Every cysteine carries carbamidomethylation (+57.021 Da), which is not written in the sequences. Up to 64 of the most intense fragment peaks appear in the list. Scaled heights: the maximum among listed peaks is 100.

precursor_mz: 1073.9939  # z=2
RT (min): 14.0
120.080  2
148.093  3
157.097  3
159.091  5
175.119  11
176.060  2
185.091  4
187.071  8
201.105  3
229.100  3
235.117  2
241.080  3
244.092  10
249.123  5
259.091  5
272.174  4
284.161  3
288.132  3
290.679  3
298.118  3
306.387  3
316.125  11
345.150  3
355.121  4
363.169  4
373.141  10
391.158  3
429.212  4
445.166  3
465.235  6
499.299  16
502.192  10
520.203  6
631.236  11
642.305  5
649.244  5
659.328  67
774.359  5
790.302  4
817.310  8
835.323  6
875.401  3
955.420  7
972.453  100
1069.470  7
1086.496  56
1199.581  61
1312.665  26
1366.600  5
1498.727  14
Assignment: EFGGEEWILNPTDCPVQR
Assignment confidence: 99%
Monoisotopic mass: 2145.9790 Da; Intensity explained: 84%; Cleavages seen: 12 of 17; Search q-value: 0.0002; Precursor neutral mass: 2145.973 Da; Residues the ladder does not order: E1-G4, P15-Q17
Marked peaks:
y1+ 175.119
y4+ 499.299
y5+ 659.328
y6+ 774.359
y7+ 875.401
y8+ 972.453
y9+ 1086.496
y10+ 1199.581
y11+ 1312.665
b4+ 391.158
b5+ 520.203
b6+ 649.244
b7+ 835.323
y5-NH3+ 642.305
y8-NH3+ 955.420
y9-NH3+ 1069.470
b3-H2O+ 316.125
b5-H2O+ 502.192
b6-H2O+ 631.236
b7-H2O+ 817.310
a2+ 249.123
internal GE 187.071
internal EE-H2O 241.080
internal GGE 244.092
internal EE 259.091
internal EWI 429.212
Imm-F 120.080
Imm-W 159.091

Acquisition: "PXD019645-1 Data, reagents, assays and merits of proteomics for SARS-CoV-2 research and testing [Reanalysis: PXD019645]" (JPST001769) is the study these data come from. Proteolytic enzyme: trypsin. Acquisition was done on Orbitrap Fusion Lumos.